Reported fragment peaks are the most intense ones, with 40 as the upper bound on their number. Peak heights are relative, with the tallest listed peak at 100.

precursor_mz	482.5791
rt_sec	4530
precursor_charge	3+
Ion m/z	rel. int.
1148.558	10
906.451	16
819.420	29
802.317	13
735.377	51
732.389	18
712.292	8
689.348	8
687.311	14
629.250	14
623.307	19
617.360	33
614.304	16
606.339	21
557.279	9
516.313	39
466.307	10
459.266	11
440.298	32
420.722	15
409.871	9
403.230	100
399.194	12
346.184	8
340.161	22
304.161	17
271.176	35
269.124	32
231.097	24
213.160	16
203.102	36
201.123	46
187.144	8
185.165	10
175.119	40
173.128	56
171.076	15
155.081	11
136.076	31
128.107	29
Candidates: {"VTPGNASSDTIVER": 0.99}
PTMs: none
Chemical formula: C59H100N18O24
Precursor error: -0.2 ppm
Explained intensity: 56%
Bonds covered: 10 of 13
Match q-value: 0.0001
Ions assigned: y1 175.12, y2 304.16, y3 403.23, y4 516.31, y5 617.36, y6 732.39, y7 819.42, y8 906.45, y11 1148.56, y12^2 623.31, b2 201.12, y12-H2O^2 614.30, a2 173.13, int(PG) 155.08, int(IV-CO) 185.17, int(IV) 213.16, int(PGN) 269.12, int(PGNA) 340.16
Probable second peptide in the scan: TEEFLNGR (2+), giving b2 231.10, y3 346.18, y4 459.27, y5 606.34, y6 735.38

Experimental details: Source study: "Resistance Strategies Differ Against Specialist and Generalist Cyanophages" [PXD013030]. Conditions of this sample: organism: Synechococcus; treatment: uninfected. The proteins had been digested by trypsin. Instrument: Q Exactive; fragmentation: HCD.